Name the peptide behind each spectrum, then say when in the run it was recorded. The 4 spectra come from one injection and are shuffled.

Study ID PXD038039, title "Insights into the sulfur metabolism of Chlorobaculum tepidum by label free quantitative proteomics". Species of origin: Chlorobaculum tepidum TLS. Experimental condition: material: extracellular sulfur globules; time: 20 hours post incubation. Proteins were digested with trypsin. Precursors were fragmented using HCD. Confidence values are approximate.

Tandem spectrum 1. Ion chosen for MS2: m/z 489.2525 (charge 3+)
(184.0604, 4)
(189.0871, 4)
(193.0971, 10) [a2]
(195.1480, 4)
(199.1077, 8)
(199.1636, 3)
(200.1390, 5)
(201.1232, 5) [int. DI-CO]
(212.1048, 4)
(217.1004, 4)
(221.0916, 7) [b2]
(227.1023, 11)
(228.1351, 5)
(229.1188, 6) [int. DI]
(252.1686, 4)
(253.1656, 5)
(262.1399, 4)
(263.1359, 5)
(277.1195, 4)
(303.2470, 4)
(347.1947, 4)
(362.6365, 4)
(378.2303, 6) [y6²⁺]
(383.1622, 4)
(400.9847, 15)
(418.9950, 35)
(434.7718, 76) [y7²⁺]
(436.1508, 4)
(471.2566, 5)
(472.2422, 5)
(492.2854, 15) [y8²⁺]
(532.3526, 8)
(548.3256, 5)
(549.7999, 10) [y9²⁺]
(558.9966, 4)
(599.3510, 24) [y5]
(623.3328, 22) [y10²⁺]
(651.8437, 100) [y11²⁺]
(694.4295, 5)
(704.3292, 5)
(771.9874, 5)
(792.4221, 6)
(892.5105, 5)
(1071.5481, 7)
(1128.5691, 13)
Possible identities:
  YGFDDIRPVIDR [almost certain, 99%]
RT: 40.6 min

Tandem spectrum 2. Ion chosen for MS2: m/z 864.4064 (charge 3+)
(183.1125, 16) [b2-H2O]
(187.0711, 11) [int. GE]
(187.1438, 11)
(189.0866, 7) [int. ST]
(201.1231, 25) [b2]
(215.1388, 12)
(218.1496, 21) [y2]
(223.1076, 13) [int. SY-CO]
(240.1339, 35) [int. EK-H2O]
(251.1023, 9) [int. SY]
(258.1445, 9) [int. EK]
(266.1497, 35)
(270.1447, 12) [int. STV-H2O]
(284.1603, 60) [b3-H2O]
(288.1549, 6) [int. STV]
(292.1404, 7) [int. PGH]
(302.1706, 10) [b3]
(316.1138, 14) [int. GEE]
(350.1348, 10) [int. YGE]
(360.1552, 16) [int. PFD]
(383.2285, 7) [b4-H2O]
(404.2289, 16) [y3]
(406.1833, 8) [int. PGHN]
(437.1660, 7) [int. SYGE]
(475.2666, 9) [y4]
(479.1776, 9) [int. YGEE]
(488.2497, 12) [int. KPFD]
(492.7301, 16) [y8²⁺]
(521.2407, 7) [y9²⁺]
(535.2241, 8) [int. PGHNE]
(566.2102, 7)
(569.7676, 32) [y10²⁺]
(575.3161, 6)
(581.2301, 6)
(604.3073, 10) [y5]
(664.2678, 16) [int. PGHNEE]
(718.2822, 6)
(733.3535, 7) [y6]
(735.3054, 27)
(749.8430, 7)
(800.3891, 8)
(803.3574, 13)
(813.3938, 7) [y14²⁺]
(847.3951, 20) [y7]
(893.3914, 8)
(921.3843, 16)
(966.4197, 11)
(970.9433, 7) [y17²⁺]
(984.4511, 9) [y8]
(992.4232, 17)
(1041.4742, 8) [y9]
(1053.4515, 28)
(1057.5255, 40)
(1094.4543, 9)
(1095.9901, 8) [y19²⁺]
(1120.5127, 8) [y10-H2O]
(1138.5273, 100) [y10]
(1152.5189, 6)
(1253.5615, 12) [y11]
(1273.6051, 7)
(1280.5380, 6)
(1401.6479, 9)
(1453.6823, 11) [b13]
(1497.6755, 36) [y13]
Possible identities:
  LSTVSYGEEKPFDPGHNEEAWAK [almost certain, 99%]
RT: 36.0 min

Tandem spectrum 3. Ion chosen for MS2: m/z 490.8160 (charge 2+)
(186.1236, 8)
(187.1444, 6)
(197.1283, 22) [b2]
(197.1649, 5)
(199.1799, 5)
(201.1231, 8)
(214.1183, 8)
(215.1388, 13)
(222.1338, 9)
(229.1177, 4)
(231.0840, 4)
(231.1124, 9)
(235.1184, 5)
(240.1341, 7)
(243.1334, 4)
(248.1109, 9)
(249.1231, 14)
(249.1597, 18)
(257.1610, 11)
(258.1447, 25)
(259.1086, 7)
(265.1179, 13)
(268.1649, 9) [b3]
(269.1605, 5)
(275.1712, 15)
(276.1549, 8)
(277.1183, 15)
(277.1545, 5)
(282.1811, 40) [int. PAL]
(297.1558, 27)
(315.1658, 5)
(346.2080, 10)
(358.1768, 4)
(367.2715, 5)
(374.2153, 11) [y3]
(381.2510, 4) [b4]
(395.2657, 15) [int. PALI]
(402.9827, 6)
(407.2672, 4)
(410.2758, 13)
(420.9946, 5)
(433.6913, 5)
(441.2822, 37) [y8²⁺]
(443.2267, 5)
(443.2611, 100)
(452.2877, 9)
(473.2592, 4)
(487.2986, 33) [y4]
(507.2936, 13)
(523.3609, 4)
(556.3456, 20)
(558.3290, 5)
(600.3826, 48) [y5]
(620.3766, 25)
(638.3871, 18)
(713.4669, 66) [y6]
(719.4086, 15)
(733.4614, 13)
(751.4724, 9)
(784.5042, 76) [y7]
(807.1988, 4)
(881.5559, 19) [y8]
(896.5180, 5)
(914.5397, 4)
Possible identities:
  VPALILQAR [almost certain, 99%]
RT: 40.3 min

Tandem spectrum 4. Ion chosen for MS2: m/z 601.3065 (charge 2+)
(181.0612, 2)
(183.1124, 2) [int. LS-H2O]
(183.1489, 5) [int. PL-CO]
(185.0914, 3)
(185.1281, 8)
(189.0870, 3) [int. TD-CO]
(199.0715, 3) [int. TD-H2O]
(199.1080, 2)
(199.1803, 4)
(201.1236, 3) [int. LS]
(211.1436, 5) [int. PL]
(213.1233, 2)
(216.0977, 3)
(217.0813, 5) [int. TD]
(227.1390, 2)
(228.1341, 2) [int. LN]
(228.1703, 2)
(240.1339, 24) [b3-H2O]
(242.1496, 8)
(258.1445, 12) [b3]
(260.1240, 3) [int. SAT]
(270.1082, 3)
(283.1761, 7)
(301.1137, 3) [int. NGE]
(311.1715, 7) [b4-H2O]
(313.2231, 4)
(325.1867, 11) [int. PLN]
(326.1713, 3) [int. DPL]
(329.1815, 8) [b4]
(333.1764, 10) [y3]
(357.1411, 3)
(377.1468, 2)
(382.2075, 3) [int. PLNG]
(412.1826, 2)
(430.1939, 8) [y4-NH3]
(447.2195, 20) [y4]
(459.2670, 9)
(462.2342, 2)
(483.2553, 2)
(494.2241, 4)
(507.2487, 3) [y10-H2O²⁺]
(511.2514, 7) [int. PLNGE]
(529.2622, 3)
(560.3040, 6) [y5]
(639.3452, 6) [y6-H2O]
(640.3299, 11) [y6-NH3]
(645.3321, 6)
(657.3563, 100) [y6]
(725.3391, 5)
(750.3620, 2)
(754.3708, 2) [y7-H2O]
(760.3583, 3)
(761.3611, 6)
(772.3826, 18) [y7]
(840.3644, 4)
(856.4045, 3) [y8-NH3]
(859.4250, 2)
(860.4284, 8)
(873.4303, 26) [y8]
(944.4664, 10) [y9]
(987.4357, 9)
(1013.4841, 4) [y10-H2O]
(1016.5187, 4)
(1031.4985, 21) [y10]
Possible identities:
  GLSATDPLNGEK [almost certain, 99%]
RT: 32.9 min